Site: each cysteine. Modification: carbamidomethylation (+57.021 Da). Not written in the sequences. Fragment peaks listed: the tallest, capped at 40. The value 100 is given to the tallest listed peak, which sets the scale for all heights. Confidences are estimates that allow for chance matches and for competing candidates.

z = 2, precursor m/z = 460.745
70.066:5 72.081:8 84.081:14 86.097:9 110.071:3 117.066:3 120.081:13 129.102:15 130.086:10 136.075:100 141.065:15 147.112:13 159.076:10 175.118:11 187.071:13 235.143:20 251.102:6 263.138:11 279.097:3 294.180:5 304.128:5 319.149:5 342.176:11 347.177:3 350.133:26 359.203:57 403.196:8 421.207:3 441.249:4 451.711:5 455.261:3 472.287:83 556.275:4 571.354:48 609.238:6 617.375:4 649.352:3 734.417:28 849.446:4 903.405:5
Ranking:
1. ADYVLPSR	very high
Modifications: none
Formula: C41H65N11O13
Theoretical neutral mass: 919.4763 Da
Matched intensity: 76%
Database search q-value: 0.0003
Annotated peaks: immonium P = 70.066; immonium V = 72.081; immonium L/I = 86.097; immonium Y = 136.075; a2 = 159.076; y1 = 175.118; b2 = 187.071; internal YV-CO = 235.143; internal DY-CO = 251.102; internal YV = 263.138; internal DY = 279.097; y3-NH3 = 342.176; b3 = 350.133; y3 = 359.203; y4-NH3 = 455.261; y4 = 472.287; y5 = 571.354; y6 = 734.417; y7 = 849.446

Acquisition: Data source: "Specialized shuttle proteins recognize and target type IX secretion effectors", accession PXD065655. Material from Flavobacterium johnsoniae was analysed. Experimental condition: strain: CJ1827 (streptomycin-resistant derivative of ATCC 17061); material: cell lysate; medium: Casitone Yeast Extract (CYE); extract: anti-GFP co-immunoprecipitation after DSSO cross-linking. Digest: trypsin. Recorded on Q Exactive Plus. Charge deconvolution was applied to those fragments whose charge was readable.